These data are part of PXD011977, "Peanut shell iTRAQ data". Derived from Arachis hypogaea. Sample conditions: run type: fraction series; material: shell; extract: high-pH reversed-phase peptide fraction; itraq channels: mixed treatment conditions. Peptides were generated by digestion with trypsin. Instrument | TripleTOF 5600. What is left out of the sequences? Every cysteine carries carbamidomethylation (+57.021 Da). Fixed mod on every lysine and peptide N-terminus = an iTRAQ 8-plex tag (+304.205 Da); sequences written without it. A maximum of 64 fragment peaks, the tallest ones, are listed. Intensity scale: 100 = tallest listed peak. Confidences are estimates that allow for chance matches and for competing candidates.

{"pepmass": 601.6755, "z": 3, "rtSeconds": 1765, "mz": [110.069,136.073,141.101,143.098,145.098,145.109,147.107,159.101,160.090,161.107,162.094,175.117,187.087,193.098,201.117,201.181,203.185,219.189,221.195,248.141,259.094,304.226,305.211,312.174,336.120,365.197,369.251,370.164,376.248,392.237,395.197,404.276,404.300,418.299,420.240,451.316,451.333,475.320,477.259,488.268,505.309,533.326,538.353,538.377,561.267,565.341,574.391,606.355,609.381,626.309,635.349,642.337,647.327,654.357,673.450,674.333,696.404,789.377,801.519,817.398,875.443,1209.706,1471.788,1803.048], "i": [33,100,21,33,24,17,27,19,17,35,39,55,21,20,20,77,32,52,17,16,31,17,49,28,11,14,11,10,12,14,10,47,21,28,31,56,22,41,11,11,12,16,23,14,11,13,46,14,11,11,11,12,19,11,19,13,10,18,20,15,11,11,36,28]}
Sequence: LRLPMVDLSSPDR
Certainty: probable
Not ruled out: none
Mods: only the fixed ones
Molecular formula: C71[13C]7H135N22[15N]O23S
Calculated mass: 1802.0027 Da
Precursor mass error: +1.1 ppm
Explained intensity: 12%
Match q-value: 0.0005
Neutral mass: 1802.005 Da
What each peak is: 175.117 [y1], 395.197 [y7 2+], 418.299 [b1], 561.267 [y5], 565.341 [b7 2+], 574.391 [b2], 789.377 [y7]